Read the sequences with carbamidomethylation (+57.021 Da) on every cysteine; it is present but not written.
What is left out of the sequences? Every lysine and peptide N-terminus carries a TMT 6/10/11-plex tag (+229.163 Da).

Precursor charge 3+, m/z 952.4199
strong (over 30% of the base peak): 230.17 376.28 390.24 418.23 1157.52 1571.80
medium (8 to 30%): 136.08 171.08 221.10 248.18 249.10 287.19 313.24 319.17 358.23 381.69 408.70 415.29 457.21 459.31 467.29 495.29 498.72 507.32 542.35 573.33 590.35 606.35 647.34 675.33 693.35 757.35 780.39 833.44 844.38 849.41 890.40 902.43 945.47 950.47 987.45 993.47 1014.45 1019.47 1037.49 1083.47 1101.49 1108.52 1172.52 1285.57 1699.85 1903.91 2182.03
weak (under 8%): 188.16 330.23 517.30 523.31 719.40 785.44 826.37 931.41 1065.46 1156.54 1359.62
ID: QHM[Oxidation]DSSTSAASSSNYCNQM[Oxidation]MK
Confidence: 65%
Also possible: QHM[Oxidation]DSSTSAASSSNYCNQMM[Oxidation]K [25%]
Same sequence; the site is what is uncertain.
Protein's organism: Bos taurus
Marked peaks (first sequence):
230.17: whole tag
376.28: y1
693.35: b4-CH4SO
844.38: b5
1101.49: b8-H2O
358.23: b1
495.29: b2
1172.52: b9-H2O
757.35: b4
780.39: b5-CH4SO
507.32: y2
467.29: a2
590.35: y3-CH4SO
457.21: b6-H2O^2
136.08: imm(Y)
1014.45: b7-H2O
826.37: b5-H2O
330.23: a1
931.41: b6

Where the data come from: In terms of species, the sample is from Mus musculus. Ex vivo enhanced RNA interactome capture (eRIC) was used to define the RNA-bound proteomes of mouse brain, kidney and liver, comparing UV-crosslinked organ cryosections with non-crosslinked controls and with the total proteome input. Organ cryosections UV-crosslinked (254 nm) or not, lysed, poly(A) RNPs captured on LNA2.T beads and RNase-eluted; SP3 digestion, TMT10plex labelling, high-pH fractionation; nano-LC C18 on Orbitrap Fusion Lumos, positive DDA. Experimental condition: strain: C57BL/6J; genotype: wild type. Protease used: trypsin. Data acquired on Orbitrap Fusion Lumos.